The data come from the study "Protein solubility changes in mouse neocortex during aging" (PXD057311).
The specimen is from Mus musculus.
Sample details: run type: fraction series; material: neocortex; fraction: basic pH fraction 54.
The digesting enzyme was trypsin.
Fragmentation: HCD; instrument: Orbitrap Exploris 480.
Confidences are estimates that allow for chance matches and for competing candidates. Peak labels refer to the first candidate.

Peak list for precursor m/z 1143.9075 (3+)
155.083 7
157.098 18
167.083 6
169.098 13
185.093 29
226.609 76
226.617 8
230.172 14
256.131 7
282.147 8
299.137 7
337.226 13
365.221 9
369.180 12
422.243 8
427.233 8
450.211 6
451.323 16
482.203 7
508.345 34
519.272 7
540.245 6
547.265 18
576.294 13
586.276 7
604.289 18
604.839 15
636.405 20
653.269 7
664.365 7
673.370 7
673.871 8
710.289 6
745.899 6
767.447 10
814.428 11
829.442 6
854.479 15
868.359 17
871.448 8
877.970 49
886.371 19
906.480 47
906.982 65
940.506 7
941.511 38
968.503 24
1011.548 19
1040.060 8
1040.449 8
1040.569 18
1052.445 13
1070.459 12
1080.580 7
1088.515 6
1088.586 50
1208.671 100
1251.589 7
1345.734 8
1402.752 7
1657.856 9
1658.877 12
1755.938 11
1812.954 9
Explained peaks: y1 +K[TMTpro] 451.323, y2 +G 508.345, y3 +Q 636.405, y4 +M 767.447, y5 +S 854.479, y6 +S 941.511, y9 +PAV 1208.671, y9(2+) 604.839, y10 +H 1345.734, y10(2+) 673.370, y11 +G 1402.752, y14(2+) +PAS 829.442, y15(2+) +P 877.970, y16(2+) +G 906.480, y18(2+) +PI 1011.548, y19(2+) +G 1040.060, y20(2+) +P 1088.586, b2 +[Acetyl]-AA 185.093, b3 +P 282.147, b4 +S 369.180, y10-H2O(2+) 664.365, b2-H2O 167.083, a2 157.098, internal-PG 155.083, internal-AP 169.098, internal-APS 256.131, internal-PSGG 299.137, internal-PGPI 365.221, internal-PGPIG 422.243, internal-PASGH 450.211, internal-PPASGH 547.265, y10(2+) isotope 673.871, y16(2+) isotope 906.982, y19(2+) isotope 1040.569
Top candidate: [Acetyl]-AAPSPSGGGGSGGGGGTPGPIGPPASGHPAVSSMQGK[TMTpro]
Certainty: 0.99
Could also be: n/a
Modifications: acetylation on the N-terminus and a TMTpro tag on K37
Calculated mass: 3428.6704 Da
Bond coverage: 18 of 36
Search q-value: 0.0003
Protein match: Dual specificity mitogen-activated protein kinase kinase 4 (Map2k4, P47809)
Order not fixed by the main ion series: A1-A2, P5-T17, P20-I21, P24-S26, P29-V31